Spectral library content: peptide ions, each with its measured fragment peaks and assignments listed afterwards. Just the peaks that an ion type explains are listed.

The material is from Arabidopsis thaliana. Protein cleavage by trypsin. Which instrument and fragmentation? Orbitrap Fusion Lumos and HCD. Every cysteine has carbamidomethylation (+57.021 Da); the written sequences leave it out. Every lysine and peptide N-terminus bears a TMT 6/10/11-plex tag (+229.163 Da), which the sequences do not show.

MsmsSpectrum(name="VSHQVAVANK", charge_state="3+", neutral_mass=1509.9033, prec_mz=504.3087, m_z=[110.071, 143.118, 171.113, 230.171, 277.169, 329.240, 341.199, 376.277, 390.733, 416.272, 417.739, 426.252, 490.320, 525.336, 535.320, 544.329, 553.331, 561.358, 660.426, 681.390, 731.463, 780.460, 830.533, 851.492], intensity=[73, 40, 30, 349, 112, 62, 1000, 305, 320, 165, 44, 225, 263, 115, 65, 40, 572, 631, 265, 85, 287, 29, 72, 42], label=["H immonium", "int(VA-CO)", "int(VA)", "tag ion", "b3++", "b1", "b4++", "y1", "b5++", "b2", "b6-NH3++", "b6++", "y2", "a3", "b3-H2O", "y3-NH3", "b3", "y3", "y4", "b4", "y5", "b5", "y6", "b6"])
Probability correct: 0.99

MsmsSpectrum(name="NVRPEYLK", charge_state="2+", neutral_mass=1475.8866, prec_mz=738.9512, m_z=[230.171, 344.214, 376.277, 415.288, 443.283, 489.363, 567.352, 571.386, 582.358, 599.385, 652.425, 729.948, 730.440, 808.456, 825.480, 878.520, 960.547, 971.515, 988.549, 1017.592, 1073.634, 1101.625], intensity=[797, 280, 354, 152, 164, 107, 75, 44, 237, 283, 140, 79, 1000, 124, 203, 411, 80, 84, 63, 89, 133, 81], label=["tag ion", "b1", "y1", "a2", "b2", "y2", "y7++", "a3", "b3-NH3", "b3", "y3", "p-H2O++", "p-NH3++", "b5-NH3", "b5", "y5", "a6", "b6-NH3", "b6", "y6-NH3", "a7", "b7"])
Probability correct: 0.99

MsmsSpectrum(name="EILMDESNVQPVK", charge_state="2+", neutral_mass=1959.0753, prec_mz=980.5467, m_z=[230.171, 245.077, 331.218, 359.214, 376.277, 444.303, 472.298, 475.345, 557.389, 572.399, 585.383, 682.446, 683.431, 688.427, 700.457, 716.422, 799.527, 831.451, 913.569, 932.496, 960.493, 971.541, 972.038, 1000.603, 1047.529, 1111.636, 1129.643, 1133.567, 1143.558, 1161.569, 1232.640, 1244.673, 1260.637, 1360.697, 1375.714, 1388.694, 1488.796, 1584.825, 1601.872], intensity=[355, 25, 68, 461, 453, 102, 356, 41, 49, 1000, 367, 66, 180, 27, 169, 195, 70, 466, 71, 50, 188, 83, 202, 103, 99, 33, 129, 51, 53, 334, 39, 128, 288, 52, 145, 300, 128, 59, 54], label=["tag ion", "int(DE)", "a1", "b1", "y1", "a2", "b2", "y2", "a3", "y3", "b3", "y4-H2O", "y4-NH3", "a4", "y4", "b4", "y5", "b5", "y6", "a6", "b6", "p-H2O++", "p-NH3++", "y7", "b7", "y8-H2O", "y8", "a8", "b8-H2O", "b8", "a9", "y9", "b9", "a10", "y10", "b10", "y11", "b12", "y12"])
Probability correct: 0.99

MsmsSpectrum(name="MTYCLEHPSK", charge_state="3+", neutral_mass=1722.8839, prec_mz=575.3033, m_z=[110.071, 133.043, 230.170, 235.119, 280.684, 340.208, 349.214, 376.276, 462.258, 463.308, 560.361, 569.633, 582.773, 625.323, 631.830, 757.358, 785.354, 898.437, 999.485, 1027.480], intensity=[511, 56, 272, 57, 195, 47, 99, 358, 72, 271, 1000, 60, 126, 168, 109, 83, 313, 294, 157, 683], label=["H immonium", "C(cam) immonium", "tag ion", "int(HP)", "y3++", "y4-H2O++", "y4++", "y1", "b2", "y2", "y3", "p-NH3+++", "b7++", "b3", "y8++", "a4", "b4", "b5", "a6", "b6"])
Probability correct: 0.98

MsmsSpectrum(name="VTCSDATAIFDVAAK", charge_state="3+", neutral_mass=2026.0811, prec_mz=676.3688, m_z=[120.081, 230.170, 263.103, 329.239, 362.171, 376.187, 376.276, 430.286, 447.313, 518.350, 590.317, 617.419, 732.446, 792.377, 863.413, 879.514, 936.468, 946.450, 964.460, 992.601, 1007.503, 1017.488, 1035.498, 1148.582, 1410.673], intensity=[128, 138, 89, 58, 40, 110, 556, 44, 885, 1000, 121, 333, 391, 427, 262, 359, 37, 250, 329, 60, 45, 129, 834, 168, 84], label=["F immonium", "tag ion", "int(FD)", "b1", "int(FDV)", "int(IFD)", "y1", "b2", "y2", "y3", "b3", "y4", "y5", "b5", "b6", "y6", "a7", "b7-H2O", "b7", "y7", "a8", "b8-H2O", "b8", "b9", "b11"])
Probability correct: 0.99